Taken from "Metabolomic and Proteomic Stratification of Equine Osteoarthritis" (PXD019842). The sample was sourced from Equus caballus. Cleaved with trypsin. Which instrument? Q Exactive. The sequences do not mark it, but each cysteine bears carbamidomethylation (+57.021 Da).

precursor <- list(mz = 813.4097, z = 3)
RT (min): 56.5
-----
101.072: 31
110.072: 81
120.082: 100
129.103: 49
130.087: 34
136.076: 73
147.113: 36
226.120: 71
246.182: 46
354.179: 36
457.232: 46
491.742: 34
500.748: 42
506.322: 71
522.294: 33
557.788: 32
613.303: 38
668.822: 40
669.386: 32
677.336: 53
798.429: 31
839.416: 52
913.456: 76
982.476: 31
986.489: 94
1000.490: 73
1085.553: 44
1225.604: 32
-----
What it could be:
  IRVHYEDSPQQVFSTEFEVK: 99%
Precursor mass error: +6.5 ppm | Bonds covered: 12 of 19 | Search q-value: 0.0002 | Source protein: Complement C3 (C3, A0A9L0SDT3) | Position in protein: 205-224 | Measured neutral mass: 2437.207 Da
Annotation: [(101.07, "imm Q"), (110.07, "imm H"), (120.08, "imm F"), (129.10, "y1-H2O"), (130.09, "y1-NH3"), (136.08, "imm Y"), (147.11, "y1"), (226.12, "int. PQ"), (246.18, "y2"), (354.18, "int. PQQ"), (457.23, "b7²⁺"), (491.74, "b8-H2O²⁺"), (500.75, "b8²⁺"), (506.32, "b4"), (522.29, "y4"), (613.30, "b10²⁺"), (668.82, "b11-NH3²⁺"), (669.39, "b5"), (677.34, "b11²⁺"), (798.43, "b6"), (839.42, "y7"), (913.46, "b7"), (982.48, "b8-H2O"), (986.49, "y8"), (1000.49, "b8"), (1085.55, "y9"), (1225.60, "b10")]